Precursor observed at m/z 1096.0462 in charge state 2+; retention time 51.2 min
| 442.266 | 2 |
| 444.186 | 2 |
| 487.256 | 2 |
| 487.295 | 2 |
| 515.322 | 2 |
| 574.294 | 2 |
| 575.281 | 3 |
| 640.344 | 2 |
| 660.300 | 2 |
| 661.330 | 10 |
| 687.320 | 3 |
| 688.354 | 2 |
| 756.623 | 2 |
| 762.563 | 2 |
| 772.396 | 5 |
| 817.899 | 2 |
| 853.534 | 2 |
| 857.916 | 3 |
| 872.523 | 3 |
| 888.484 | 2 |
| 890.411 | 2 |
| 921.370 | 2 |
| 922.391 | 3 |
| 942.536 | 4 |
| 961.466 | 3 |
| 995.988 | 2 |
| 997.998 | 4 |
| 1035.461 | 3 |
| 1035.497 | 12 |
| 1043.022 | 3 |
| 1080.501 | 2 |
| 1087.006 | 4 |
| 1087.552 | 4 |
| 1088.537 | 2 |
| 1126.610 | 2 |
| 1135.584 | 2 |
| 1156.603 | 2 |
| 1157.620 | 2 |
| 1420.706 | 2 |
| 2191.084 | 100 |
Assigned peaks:
| m/z | ion |
|---|---|
| 487.256 | y4 |
| 574.294 | y5 +S |
| 661.330 | y6 +S |
| 922.391 | y8 +TC[+57.0215] |
| 1035.497 | y9 +L |
| 995.988 | y19^2+ |
| 442.266 | b5 |
| 772.396 | b8 +C[+57.0215]GL |
| 1156.603 | b12 |
| 1087.552 | precursor-NH3^2+ |
| 2191.084 | precursor |
Top candidate: TVAGLC[+57.0215]GLGDLVLTC[+57.0215]SSPQSR (confidence 90%)
PTMs: carbamidomethylation on C6 and carbamidomethylation on C15
Calculated mass: 2190.0773 Da
Bond coverage: 8 of 20
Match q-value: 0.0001
Protein: Glycerol-3-phosphate dehydrogenase [NAD(P)+] (gpsA, P58141)
Residues: 234-254
Species: Caulobacter vibrioides
Precursor neutral mass: 2190.078 Da
Order taken from the database: T1-V2, A3-L5, C6-L8, G9-V12, T14-C15, P18-R21

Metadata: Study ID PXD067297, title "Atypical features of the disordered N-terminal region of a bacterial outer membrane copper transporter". Taxon: Caulobacter vibrioides NA1000. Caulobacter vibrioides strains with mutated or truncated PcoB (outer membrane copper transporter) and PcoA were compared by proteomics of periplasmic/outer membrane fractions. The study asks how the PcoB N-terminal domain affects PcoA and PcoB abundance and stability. Sample details: strain: NA1000; medium: PYE. The enzyme used for digestion was trypsin. The instrument was timsTOF Pro.